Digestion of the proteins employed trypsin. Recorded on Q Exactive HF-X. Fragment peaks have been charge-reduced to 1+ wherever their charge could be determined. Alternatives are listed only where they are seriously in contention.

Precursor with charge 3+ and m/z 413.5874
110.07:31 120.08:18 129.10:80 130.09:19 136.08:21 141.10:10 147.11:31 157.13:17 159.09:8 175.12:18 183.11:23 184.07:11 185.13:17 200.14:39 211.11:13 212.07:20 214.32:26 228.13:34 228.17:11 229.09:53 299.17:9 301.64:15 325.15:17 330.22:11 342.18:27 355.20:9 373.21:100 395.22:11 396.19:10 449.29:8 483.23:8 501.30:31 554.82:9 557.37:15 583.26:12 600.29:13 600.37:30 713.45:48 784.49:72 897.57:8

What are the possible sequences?
LNNLALVKPEK
Match confidence: 99%
Next best: none found

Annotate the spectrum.
129.10: y1-H2O | 130.09: y1-NH3 | 147.11: y1 | 157.13: int(LA-CO) | 185.13: int(LA) | 200.14: a2 | 211.11: b2-NH3 | 228.13: b2 | 228.17: int(VK) | 229.09: int(NN) | 299.17: int(NLA) | 325.15: b3-NH3 | 342.18: b3 | 355.20: y3-H2O | 373.21: y3 | 449.29: y8^2 | 501.30: y4 | 554.82: y10-NH3^2 | 600.37: y5 | 713.45: y6 | 784.49: y7 | 897.57: y8

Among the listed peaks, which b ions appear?
b2 and b3.